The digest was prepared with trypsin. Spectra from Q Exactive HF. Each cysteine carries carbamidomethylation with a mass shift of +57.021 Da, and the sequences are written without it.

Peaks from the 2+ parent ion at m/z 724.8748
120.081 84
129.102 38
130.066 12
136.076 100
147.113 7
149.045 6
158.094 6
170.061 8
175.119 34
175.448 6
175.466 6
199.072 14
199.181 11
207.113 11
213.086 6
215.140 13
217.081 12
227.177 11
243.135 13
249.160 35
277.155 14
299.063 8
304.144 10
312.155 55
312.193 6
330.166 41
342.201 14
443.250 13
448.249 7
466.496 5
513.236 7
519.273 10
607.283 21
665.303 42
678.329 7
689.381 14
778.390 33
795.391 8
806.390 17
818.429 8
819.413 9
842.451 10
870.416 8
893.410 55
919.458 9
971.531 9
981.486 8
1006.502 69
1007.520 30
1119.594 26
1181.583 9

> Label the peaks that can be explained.
175.119,y1
665.303,y6
778.390,y7
893.410,y8
1006.502,y9
1119.594,y10
217.081,b2
330.166,b3
443.250,b4
158.094,y1-NH3
199.072,b2-H2O
312.155,b3-H2O
342.201,int(IID)

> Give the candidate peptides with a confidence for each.
DTLIIDIGSCSVR (99%)

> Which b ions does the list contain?
b2, b3 and b4.

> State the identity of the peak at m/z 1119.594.
Assignment for m/z 1119.594: y10, i.e. the last 10 residues (IIDIGSCSVR), charge 1+.

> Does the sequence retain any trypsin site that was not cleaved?
No missed sites.